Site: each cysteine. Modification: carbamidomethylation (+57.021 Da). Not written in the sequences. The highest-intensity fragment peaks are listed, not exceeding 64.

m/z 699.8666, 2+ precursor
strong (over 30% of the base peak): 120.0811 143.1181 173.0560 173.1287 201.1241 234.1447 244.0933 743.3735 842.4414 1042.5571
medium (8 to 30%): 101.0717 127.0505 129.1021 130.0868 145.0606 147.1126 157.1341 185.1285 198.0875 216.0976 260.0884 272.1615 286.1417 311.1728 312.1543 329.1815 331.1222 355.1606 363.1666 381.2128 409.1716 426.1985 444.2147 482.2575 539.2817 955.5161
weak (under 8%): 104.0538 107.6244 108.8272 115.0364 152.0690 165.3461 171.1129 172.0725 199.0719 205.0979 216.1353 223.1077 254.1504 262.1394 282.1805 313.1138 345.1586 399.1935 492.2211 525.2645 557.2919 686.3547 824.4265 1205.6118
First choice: GDALSLVGFGTFSK (confidence 0.99)
PTMs: none
Chemical formula: C64H99N15O20
Share of listed intensity explained: 70%
Bond coverage: 12 of 13
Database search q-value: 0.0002
Observed mass: 1397.719 Da
Explained peaks:
147.1126,y1
234.1447,y2
381.2128,y3
482.2575,y4
539.2817,y5
686.3547,y6
743.3735,y7
842.4414,y8
955.5161,y9
1042.5571,y10
173.0560,b2
244.0933,b3
444.2147,b5
557.2919,b6
129.1021,y1-H2O
130.0868,y1-NH3
216.1353,y2-H2O
824.4265,y8-H2O
426.1985,b5-H2O
145.0606,a2
216.0976,a3
157.1341,internal AL-CO
173.1287,internal LS-CO
185.1285,internal AL
201.1241,internal LS
205.0979,internal GF
254.1504,internal ALS-H2O
272.1615,internal ALS
363.1666,internal GFGT
120.0811,F immonium

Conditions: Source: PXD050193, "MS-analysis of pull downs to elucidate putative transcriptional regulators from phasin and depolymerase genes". Sample organism: Cupriavidus necator H16. The sample: strain: Re2058/pCB113 (derived from H16); material: promoter pull-down eluate from crude protein extract; medium: mineral salts medium with canola oil and urea; treatment: promoter DNA pull-down. Proteolytic enzyme: trypsin. The spectra were recorded on Q Exactive HF. Note that fragments of known charge are reported as if singly charged.